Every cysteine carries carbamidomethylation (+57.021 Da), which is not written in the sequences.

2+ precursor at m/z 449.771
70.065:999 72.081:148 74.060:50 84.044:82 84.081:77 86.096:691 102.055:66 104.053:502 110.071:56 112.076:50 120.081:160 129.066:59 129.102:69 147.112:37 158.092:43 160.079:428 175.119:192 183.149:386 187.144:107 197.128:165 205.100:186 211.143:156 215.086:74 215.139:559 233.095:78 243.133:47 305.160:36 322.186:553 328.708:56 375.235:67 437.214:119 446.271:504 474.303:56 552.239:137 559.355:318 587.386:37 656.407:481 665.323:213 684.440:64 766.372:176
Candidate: EIPLASLR
Reliability: almost certain
Other candidates: -
Modified residues: none
Calculated monoisotopic mass: 897.5284 Da
Intensity explained: 56%
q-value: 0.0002
From protein: Collagen alpha-1(VIII) chain (COL8A1, P27658)
Location: 110-117
Order not shown by the fragments: E1-I2, S6-L7
Peak labels: 70.065 = imm P | 84.044 = imm E-H2O | 86.096 = imm L/I | 102.055 = a1 | 158.092 = y1-NH3 | 175.119 = y1 | 183.149 = internal-IP-CO | 211.143 = internal-IP | 215.139 = a2 | 243.133 = b2 | 328.708 = y6(2+) | 375.235 = y3 | 446.271 = y4 | 559.355 = y5 | 656.407 = y6

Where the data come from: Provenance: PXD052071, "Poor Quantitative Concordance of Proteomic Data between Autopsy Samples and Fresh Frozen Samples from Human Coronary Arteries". Organism(s): Homo sapiens. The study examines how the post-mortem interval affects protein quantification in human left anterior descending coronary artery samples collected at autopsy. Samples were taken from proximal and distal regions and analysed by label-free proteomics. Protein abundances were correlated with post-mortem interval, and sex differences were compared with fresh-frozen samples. The sample: material: left anterior descending coronary artery, distal segment. The proteins were cleaved with trypsin. The peptide ions were fragmented by HCD; the mass spectrometer was Q Exactive HF.